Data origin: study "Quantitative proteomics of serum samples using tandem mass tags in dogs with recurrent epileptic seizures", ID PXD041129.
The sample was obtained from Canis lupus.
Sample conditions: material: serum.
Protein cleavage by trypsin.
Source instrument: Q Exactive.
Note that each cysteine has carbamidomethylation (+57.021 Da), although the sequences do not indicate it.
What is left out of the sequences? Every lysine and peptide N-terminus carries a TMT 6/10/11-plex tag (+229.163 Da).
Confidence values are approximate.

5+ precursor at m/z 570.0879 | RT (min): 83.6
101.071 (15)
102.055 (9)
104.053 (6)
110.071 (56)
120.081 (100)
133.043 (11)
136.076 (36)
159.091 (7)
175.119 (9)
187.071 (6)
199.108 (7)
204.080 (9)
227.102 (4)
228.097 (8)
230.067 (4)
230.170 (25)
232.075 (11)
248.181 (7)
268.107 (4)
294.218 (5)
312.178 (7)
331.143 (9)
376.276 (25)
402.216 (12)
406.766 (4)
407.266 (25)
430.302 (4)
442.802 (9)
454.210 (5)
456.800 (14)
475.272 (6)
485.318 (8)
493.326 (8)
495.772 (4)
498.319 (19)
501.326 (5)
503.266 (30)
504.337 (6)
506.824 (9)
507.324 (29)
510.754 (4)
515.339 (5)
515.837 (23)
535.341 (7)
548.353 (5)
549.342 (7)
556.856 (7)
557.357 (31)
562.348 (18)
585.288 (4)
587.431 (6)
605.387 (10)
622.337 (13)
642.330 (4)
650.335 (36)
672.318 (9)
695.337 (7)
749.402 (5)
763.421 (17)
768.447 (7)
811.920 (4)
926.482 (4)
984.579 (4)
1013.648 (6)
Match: GDTFICAVM(+15.99)HEALHNHYTQK
P(correct): 80%
Also possible: something unlisted (prob. 20%)
Observed mass: 2845.403 Da
Marked peaks: 120.081 (imm(F)), 110.071 (imm(H)), 650.335 (b4), 136.076 (imm(Y)), 503.266 (b3), 230.170 (cleaved tag), 376.276 (y1), 763.421 (b5), 101.071 (imm(Q)), 622.337 (a4), 402.216 (b2), 133.043 (imm(C(cam))), 232.075 (internal CA), 605.387 (y3), 204.080 (internal CA-CO), 331.143 (internal CAV), 102.055 (imm(E)), 695.337 (y15^3), 768.447 (y4), 475.272 (a3), 504.337 (y2), 104.053 (imm(M)), 585.288 (y12^3)